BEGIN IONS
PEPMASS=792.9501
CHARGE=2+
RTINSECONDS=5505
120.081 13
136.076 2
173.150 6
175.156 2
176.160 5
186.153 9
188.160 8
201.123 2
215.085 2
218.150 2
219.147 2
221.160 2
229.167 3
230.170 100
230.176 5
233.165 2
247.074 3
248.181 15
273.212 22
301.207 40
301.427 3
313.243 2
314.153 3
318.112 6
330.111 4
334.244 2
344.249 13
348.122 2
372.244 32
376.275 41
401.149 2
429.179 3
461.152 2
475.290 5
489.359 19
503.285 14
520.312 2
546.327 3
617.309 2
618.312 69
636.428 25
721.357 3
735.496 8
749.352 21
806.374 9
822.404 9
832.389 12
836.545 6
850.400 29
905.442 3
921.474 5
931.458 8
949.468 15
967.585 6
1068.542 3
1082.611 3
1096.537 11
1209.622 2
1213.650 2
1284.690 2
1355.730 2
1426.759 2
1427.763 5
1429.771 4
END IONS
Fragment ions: immonium F 120.08, int(TV) 201.12, cleaved tag 230.17, int(MD) 247.07, a1 273.21, b1 301.21, int(AMD) 318.11, int(DMT-H2O) 330.11, a2 344.25, int(DMT) 348.12, b2 372.24, y1 376.28, a3 475.29, y2 489.36, b3 503.29, b4 618.31, y3 636.43, a5 721.36, y4 735.50, b5 749.35, a6 822.40, b6-H2O 832.39, y5 836.55, b6 850.40, a7 921.47, b7-H2O 931.46, b7 949.47, y6 967.59, a8 1068.54, y7 1082.61, b8 1096.54, b9 1209.62, y8 1213.65, y9 1284.69
Sequences that fit:
- [TMT6plex]-AAMDMTVFLK[TMT6plex] | high, 99%
Mods: a TMT 6/10/11-plex tag on the N-terminus and a TMT 6/10/11-plex tag on K10; Monoisotopic mass: 1583.8821 Da; Bonds covered: 9 of 9; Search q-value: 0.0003; Observed mass: 1583.886 Da

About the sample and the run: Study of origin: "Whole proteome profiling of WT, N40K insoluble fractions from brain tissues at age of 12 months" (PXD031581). The biological source of the sample is Mus musculus. Sample details: run type: fraction series; material: hippocampus; time: 12 months of age; extract: RIPA-insoluble fraction (8 M urea, 2% SDS); tmt mix: wild type and N40K transgenic; fraction: 29. Proteins were cut into peptides with trypsin. These are HCD spectra acquired on Q Exactive HF.